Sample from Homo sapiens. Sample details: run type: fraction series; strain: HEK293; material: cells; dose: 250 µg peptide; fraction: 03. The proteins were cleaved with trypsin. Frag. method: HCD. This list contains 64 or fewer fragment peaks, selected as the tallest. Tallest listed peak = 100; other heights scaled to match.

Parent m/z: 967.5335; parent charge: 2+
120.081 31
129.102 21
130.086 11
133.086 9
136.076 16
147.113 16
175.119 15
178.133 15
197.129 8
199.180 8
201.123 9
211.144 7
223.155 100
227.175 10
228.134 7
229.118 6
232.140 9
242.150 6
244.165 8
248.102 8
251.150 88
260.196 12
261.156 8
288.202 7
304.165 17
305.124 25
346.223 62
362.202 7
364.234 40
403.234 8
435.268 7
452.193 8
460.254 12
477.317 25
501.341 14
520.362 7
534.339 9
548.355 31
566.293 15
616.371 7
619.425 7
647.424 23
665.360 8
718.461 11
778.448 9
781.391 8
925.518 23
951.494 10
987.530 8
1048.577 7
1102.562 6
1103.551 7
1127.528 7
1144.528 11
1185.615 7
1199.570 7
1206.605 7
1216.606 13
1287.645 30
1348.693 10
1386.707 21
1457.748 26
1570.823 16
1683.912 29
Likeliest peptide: HILLAVANDEELN[+0.9840]QLLK (fairly high, 95%)
Calculated mass: 1933.0520 Da
Mass error: +0.2 ppm
Bonds covered: 13 of 16
Neutral mass: 1933.052 Da
Residues the ladder does not order: H1-I2, E10-L12
Peak labels:
a2 223.16
b2 251.15
b3-H2O 346.22
b3 364.23
b5 548.36
y11 1287.65
y15 1683.91
y13 1457.75
b4 477.32
b6 647.42
y1-H2O 129.10
y12 1386.71
y1 147.11
y14 1570.82
y4 501.34
y10 1216.61
y2 260.20
y1-NH3 130.09
b7 718.46
int IL 227.18
int LN[+0.9840]-CO 201.12
b14++ 781.39
int IL-CO 199.18
y8 987.53
y5 616.37
a6 619.43
y10-NH3 1199.57
a5 520.36
int LN[+0.9840] 229.12
y9 1102.56
int QL 242.15